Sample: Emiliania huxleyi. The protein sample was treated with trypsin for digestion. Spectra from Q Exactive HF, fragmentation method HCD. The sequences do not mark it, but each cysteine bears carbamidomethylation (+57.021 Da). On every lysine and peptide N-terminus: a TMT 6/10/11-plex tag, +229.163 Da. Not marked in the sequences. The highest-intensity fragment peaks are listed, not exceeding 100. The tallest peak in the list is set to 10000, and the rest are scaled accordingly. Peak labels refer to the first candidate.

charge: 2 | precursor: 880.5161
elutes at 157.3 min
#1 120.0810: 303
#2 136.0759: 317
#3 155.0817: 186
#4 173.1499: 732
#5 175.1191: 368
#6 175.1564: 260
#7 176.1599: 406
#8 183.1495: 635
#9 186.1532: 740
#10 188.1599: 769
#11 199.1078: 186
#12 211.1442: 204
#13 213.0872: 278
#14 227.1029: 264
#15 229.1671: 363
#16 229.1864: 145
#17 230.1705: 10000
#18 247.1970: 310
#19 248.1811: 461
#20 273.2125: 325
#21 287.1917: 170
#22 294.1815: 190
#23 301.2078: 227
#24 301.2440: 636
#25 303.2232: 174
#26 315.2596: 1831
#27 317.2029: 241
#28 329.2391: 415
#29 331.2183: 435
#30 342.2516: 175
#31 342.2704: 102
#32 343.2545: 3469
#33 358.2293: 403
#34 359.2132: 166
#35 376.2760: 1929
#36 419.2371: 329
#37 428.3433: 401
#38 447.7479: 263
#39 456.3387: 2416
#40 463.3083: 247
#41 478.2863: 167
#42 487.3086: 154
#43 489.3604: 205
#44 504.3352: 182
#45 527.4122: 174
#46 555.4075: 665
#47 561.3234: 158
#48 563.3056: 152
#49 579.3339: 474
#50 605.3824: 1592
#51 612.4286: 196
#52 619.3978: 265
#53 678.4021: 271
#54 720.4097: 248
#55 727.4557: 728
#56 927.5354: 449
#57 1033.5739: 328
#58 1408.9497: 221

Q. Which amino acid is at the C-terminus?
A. Lysine, K.

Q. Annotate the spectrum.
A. intact tag at 230.1705; b1 at 343.2545; b2 at 456.3387; y1 at 376.2760; a1 at 315.2596; y3 at 605.3824; b5 at 727.4557; b3 at 555.4075; b7 at 927.5354; a2 at 428.3433; y7 at 1033.5739; y4 at 720.4097; b4 at 612.4286; y2 at 504.3352; a3 at 527.4122; y2-17 at 487.3086

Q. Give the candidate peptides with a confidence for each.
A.
1. LLVGDAEIDTQK	99%

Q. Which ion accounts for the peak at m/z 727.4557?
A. m/z 727.4557 corresponds to b5, i.e. the first 5 residues (LLVGD), charge 1+.